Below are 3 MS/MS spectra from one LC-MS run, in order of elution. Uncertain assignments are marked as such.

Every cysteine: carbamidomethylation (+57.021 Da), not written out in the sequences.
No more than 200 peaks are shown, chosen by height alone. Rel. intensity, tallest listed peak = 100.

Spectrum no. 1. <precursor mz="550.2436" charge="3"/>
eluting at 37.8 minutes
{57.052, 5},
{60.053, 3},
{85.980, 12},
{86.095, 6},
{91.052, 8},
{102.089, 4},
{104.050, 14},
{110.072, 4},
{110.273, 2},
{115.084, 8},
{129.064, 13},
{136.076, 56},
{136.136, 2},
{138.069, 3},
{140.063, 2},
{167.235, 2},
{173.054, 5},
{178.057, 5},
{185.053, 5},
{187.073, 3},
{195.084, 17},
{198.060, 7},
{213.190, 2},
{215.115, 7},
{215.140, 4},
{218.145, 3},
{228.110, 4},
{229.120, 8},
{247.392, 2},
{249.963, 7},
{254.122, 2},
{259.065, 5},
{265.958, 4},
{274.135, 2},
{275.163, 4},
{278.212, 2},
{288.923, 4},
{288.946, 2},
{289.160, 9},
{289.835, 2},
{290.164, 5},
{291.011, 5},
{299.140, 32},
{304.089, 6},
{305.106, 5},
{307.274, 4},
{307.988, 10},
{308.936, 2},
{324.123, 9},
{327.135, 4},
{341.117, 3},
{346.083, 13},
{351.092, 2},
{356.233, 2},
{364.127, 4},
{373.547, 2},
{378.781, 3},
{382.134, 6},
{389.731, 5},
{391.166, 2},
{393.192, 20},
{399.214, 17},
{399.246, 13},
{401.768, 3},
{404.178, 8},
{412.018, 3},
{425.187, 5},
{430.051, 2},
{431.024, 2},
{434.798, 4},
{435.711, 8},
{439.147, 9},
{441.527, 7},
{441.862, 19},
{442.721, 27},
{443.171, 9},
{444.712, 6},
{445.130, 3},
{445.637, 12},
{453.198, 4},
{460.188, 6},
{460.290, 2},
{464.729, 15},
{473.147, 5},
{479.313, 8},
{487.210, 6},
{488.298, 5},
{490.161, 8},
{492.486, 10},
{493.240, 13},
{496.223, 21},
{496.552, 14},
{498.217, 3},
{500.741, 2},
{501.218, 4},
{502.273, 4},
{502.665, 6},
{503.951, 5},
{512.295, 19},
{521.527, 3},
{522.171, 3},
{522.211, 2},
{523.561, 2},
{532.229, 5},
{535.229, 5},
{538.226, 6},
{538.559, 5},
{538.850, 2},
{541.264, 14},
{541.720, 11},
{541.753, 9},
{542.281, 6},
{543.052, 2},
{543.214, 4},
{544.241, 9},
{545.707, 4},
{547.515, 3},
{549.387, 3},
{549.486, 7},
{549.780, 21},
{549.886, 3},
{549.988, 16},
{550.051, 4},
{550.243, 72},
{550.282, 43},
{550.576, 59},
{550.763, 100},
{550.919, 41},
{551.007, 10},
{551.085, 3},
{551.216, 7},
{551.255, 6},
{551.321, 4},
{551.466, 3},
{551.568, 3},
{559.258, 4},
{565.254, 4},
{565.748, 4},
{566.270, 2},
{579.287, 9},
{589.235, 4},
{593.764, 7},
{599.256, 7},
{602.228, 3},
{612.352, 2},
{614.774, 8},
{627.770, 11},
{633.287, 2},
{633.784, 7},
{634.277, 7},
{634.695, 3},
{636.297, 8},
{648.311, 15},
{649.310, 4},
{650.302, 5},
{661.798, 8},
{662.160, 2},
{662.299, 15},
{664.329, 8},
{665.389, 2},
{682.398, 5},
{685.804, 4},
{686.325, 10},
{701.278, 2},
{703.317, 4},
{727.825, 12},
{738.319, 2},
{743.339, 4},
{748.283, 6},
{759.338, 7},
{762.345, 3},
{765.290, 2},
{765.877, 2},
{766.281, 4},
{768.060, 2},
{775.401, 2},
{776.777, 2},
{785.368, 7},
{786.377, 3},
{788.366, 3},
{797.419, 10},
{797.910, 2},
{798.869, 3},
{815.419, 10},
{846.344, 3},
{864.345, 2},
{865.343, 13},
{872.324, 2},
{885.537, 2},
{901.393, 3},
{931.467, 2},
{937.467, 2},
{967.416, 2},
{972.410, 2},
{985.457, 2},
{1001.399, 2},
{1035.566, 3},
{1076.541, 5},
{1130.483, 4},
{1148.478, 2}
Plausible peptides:
1. YYGHEDVHLMN(+0.98)GGR (confidence 0.75)
Assignments: immonium L/I at 86.095 | immonium M at 104.050 | immonium H at 110.072 | immonium Y at 136.076 | y2-NH3 at 215.115 | y3 at 289.160 | a2 at 299.140 | b2 at 327.135 | int(HED-H2O) at 364.127 | int(HED) at 382.134 | y7^2 at 393.192 | y8^2 at 442.721 | b8^2 at 501.218 | y5 at 535.229 | precursor-H2O^3 at 544.241 | precursor^3 at 550.243 | precursor^3+i at 550.576 | y11^2 at 633.287 | y6 at 648.311 | y6+i at 649.310 | y12^2 at 661.798 | y13^2 at 743.339 | b6 at 765.290 | y7 at 785.368 | y7+i at 786.377 | b7-H2O at 846.344 | b7 at 864.345 | b8 at 1001.399

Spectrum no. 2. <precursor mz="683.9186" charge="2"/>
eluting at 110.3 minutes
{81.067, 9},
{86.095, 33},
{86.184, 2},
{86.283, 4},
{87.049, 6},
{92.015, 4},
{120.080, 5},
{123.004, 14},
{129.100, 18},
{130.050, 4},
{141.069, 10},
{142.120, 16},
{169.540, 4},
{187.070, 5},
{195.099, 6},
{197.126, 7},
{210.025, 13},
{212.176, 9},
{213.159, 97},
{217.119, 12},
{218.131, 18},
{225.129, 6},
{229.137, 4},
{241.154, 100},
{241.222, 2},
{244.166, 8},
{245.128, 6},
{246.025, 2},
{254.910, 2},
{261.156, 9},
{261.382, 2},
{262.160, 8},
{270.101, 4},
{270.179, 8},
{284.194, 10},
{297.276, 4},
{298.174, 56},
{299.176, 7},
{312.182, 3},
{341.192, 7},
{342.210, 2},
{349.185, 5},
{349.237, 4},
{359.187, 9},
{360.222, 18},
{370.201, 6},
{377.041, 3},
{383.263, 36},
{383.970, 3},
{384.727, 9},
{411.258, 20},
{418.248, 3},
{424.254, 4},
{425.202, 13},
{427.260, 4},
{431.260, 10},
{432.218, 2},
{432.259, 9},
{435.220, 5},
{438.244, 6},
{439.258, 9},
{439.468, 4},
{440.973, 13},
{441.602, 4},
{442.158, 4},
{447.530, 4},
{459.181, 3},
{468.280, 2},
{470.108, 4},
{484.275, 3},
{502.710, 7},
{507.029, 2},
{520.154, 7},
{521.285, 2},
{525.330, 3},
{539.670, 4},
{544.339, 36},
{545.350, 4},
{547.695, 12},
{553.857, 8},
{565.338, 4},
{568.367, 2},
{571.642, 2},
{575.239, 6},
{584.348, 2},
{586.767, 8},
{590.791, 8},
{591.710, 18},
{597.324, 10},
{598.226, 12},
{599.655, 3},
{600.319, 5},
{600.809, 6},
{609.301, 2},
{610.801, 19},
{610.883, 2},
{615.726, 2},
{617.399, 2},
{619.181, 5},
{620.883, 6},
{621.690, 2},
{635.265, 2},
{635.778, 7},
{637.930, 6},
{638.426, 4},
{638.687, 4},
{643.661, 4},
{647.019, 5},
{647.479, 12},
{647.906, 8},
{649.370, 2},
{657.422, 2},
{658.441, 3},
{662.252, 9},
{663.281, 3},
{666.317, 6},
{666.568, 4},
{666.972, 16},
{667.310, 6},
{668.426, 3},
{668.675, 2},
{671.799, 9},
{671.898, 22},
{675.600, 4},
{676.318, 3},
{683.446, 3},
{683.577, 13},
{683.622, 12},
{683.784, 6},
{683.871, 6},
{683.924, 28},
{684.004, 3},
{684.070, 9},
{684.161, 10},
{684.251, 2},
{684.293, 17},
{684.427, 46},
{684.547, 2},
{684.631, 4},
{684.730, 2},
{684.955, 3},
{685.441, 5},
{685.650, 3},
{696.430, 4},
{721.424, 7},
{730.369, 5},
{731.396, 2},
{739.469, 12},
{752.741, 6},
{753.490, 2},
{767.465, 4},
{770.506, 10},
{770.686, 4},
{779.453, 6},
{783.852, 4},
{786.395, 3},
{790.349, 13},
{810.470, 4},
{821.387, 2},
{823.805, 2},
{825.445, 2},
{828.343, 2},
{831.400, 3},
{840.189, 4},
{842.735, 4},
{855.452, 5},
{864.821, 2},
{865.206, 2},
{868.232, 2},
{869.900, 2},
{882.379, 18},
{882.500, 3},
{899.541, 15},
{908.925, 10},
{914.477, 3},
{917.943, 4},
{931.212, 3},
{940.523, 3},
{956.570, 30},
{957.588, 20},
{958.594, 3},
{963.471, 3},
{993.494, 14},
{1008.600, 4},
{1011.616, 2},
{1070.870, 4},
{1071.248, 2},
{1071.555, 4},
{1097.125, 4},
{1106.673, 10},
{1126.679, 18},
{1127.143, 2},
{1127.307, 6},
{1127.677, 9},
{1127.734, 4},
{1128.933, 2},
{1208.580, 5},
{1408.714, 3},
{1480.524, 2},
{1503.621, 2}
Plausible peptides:
1. (+26.02)-TLGIGELIIAVNK (confidence 0.85)
Calculated monoisotopic mass: 1365.8232 Da
Mass error: -0.4 ppm
Share of listed intensity explained: 35%
Assignments: immonium L/I at 86.095 | y1-H2O at 129.100 | a2 at 213.159 | b2 at 241.154 | y2 at 261.156 | a3 at 270.179 | int(LGI) at 284.194 | b3 at 298.174 | b3+i at 299.176 | y3-H2O at 342.210 | y3 at 360.222 | a4 at 383.263 | b4 at 411.258 | y4 at 431.260 | b5 at 468.280 | y5 at 544.339 | b6 at 597.324 | y6 at 657.422 | y7-NH3 at 753.490 | y7 at 770.506 | y8 at 899.541 | y9 at 956.570 | b11 at 1106.673 | y11 at 1126.679 | y11+i at 1127.677

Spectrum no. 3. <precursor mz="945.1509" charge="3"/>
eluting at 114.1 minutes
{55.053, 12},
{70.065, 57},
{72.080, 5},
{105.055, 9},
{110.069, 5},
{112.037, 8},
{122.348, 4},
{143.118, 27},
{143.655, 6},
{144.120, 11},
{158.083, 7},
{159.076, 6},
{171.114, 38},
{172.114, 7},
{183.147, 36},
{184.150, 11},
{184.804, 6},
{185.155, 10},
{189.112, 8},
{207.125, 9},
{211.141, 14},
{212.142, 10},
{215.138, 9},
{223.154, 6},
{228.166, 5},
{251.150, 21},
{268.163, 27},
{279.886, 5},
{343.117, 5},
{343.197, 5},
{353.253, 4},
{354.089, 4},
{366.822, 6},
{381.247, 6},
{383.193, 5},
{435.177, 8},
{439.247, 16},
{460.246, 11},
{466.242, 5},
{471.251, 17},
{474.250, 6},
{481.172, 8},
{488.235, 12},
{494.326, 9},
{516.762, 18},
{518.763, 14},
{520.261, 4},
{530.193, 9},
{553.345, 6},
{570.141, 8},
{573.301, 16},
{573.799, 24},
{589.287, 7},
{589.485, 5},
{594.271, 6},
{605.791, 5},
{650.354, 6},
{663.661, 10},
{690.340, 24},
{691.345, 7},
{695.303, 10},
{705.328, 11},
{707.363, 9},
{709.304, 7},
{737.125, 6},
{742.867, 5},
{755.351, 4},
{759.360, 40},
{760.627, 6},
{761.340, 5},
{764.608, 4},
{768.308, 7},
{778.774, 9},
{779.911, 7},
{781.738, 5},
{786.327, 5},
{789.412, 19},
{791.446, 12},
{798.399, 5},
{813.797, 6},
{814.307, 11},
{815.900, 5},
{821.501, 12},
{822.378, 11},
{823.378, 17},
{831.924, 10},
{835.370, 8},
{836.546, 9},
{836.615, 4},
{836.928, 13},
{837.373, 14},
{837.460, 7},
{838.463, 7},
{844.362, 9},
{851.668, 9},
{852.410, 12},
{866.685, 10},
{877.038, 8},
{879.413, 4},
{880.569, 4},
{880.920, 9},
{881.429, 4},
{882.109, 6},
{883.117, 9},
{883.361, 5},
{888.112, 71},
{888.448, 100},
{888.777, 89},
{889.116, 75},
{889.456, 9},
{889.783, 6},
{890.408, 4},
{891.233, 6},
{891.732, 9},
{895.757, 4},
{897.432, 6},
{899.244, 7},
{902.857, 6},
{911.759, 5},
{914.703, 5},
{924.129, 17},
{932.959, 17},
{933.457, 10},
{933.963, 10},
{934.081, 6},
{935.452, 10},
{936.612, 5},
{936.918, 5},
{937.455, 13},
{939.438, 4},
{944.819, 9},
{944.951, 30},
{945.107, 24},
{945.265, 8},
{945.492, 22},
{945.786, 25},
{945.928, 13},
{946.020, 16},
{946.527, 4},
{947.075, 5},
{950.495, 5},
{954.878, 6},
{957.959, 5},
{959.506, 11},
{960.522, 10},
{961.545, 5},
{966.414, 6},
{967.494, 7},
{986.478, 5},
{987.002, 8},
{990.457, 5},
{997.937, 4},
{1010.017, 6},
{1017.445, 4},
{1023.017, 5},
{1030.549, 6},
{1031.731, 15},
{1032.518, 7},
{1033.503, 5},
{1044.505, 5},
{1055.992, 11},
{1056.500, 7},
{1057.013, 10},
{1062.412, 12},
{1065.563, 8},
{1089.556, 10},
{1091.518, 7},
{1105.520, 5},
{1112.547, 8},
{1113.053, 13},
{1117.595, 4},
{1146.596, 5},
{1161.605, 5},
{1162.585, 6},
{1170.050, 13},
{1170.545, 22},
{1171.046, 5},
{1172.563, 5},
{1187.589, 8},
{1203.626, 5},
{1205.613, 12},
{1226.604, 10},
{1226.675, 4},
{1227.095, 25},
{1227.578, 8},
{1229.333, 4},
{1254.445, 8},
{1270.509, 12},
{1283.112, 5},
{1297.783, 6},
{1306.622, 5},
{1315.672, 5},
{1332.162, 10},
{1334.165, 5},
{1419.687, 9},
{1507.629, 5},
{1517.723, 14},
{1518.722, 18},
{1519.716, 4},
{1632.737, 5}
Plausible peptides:
1. GLPILDLDMPHIPGSDMAGIVTEVGER isolated at M+1 (confidence 0.99)
Molecular formula: C123H202N32O40S2
Calculated monoisotopic mass: 2831.4198 Da
Share of listed intensity explained: 41%
Assignments: immonium P at 70.065 | immonium V at 72.080 | immonium H at 110.069 | a2 at 143.118 | b2 at 171.114 | b3 at 268.163 | a4 at 353.253 | b4 at 381.247 | y4 at 460.246 | y9-H2O^2 at 471.251 | b5 at 494.326 | y5 at 589.287 | y6 at 690.340 | y6+i at 691.345 | y15^2 at 759.360 | y7 at 789.412 | y16^2 at 815.900 | b8 at 837.460 | b8+i at 838.463 | y25^3 at 888.112 | y25^3+i at 888.448 | y25^3+2i at 888.777 | y25^3+3i at 889.116 | y18^2 at 932.959 | y18^2+i at 933.457 | y18^2+2i at 933.963 | b18^2 at 937.455 | b9-H2O at 950.495 | y9 at 959.506 | y10 at 1030.549 | y20^2 at 1055.992 | y20^2+i at 1056.500 | b10 at 1065.563 | y21^2 at 1112.547 | y21^2+i at 1113.053 | y11 at 1161.605 | y22^2 at 1170.050 | y22^2+i at 1170.545 | y22^2+2i at 1171.046 | y23^2 at 1226.604 | y23^2+i at 1227.095 | y24^2 at 1283.112 | y15 at 1517.723 | y15+i at 1518.722 | y15+2i at 1519.716

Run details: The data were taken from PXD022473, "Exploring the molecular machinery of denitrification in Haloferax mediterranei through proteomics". The sample was obtained from Haloferax mediterranei ATCC 33500. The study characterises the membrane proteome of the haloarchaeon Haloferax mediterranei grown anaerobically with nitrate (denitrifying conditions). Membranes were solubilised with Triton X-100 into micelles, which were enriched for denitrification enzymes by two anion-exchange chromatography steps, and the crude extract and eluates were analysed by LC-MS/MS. Recorded for this sample: strain: R-4 (ATCC 33500); material: membrane fraction (detergent micelles); genotype: wild type; treatment: anaerobic with 50 mM nitrate (denitrifying); time: 6 days anaerobic incubation; medium: 20% salt water with 0.5% yeast extract; extract: Triton X-100 solubilised membrane proteins; method: reversed-phase peptide LC, positive ESI QTOF, Auto MS/MS. Digestion of the proteins employed trypsin. Peptides were fragmented with CID.